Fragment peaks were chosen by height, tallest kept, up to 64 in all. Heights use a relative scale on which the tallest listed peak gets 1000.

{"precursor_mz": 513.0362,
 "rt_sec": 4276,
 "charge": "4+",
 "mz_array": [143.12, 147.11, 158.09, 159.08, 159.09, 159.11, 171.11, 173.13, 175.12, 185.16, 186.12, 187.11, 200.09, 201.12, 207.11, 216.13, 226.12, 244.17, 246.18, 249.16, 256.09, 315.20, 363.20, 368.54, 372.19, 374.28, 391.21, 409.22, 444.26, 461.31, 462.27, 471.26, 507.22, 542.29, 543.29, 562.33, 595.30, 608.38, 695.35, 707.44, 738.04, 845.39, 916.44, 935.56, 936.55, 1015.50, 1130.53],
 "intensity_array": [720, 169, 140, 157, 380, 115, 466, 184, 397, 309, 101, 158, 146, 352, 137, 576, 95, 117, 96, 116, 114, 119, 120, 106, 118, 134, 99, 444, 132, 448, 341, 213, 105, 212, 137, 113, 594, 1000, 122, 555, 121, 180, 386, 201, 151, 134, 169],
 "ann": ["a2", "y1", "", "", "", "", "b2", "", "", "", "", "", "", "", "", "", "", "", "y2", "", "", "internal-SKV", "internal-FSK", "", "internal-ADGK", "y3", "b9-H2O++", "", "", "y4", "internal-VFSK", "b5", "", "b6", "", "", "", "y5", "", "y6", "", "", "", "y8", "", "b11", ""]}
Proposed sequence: VADGKAVTGTDVDIVFSKVK
Match probability: 0.99
Modifications: none; Error: +0.2 ppm; Share of listed intensity explained: 45%; Backbone bonds with an ion: 11 of 19; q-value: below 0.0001; Protein: Tubulin polymerization-promoting protein family member 3 (TPPP3, A0A9L0T629); Protein positions: 98-117; Species: Equus caballus; Precursor neutral mass: 2048.116 Da; Residues the ladder does not order: V1-A2, D3-K5, V7-D11, D13-I14

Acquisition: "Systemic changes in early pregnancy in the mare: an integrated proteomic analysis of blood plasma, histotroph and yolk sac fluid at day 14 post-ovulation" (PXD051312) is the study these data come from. The biological material was derived from Equus caballus. Plasma lysed in Na2CO3 with inhibitors, sonicated, urea/thiourea denatured, reduced (DTT), alkylated (iodoacetamide), Lys-C/trypsin digested, lipids precipitated with formic acid, desalted; processed in batches of 12; LC-MS/MS on Orbitrap (Exactive Plus / Exploris 480). The sample was digested using trypsin. Precursor fragmentation: HCD.